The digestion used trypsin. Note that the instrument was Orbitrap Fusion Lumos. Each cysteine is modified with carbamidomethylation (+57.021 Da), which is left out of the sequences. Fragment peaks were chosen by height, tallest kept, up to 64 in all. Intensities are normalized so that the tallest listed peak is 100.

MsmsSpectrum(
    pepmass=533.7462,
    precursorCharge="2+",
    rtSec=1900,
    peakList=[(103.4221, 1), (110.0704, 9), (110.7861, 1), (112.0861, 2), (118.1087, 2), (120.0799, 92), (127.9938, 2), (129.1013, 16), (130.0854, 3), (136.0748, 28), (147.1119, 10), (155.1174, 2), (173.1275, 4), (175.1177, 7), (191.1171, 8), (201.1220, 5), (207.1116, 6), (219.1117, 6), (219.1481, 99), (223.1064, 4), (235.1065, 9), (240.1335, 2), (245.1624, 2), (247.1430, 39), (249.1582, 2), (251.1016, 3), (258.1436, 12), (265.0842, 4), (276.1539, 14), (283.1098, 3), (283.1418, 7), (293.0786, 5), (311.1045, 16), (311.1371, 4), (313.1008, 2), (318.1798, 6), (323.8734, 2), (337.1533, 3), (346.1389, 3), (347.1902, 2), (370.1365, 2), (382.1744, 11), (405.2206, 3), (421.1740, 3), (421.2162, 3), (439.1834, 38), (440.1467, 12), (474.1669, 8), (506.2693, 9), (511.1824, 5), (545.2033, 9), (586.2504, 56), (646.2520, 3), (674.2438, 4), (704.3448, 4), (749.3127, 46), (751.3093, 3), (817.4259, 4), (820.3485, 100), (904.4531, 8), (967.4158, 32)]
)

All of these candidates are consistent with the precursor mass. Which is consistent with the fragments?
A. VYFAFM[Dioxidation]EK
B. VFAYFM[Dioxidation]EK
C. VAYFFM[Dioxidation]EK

Chosen: B (VFAYFM[Dioxidation]EK).

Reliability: 90%
Peak labels: 120.0799 -> imm. F | 129.1013 -> y1-H2O | 130.0854 -> y1-NH3 | 136.0748 -> imm. Y | 147.1119 -> y1 | 191.1171 -> int FA-CO | 207.1116 -> int AY-CO | 219.1117 -> int FA | 219.1481 -> a2 | 235.1065 -> int AY | 247.1430 -> b2 | 258.1436 -> y2-H2O | 265.0842 -> int M[Dioxidation]E-CO | 276.1539 -> y2 | 283.1098 -> int FM[Dioxidation]-CO | 283.1418 -> int YF-CO | 293.0786 -> int M[Dioxidation]E | 311.1045 -> int FM[Dioxidation] | 311.1371 -> int YF | 318.1798 -> b3 | 382.1744 -> int FAY | 421.1740 -> y3-H2O | 439.1834 -> y3 | 440.1467 -> int FM[Dioxidation]E | 474.1669 -> int YFM[Dioxidation] | 545.2033 -> int AYFM[Dioxidation] | 586.2504 -> y4 | 749.3127 -> y5 | 820.3485 -> y6 | 967.4158 -> y7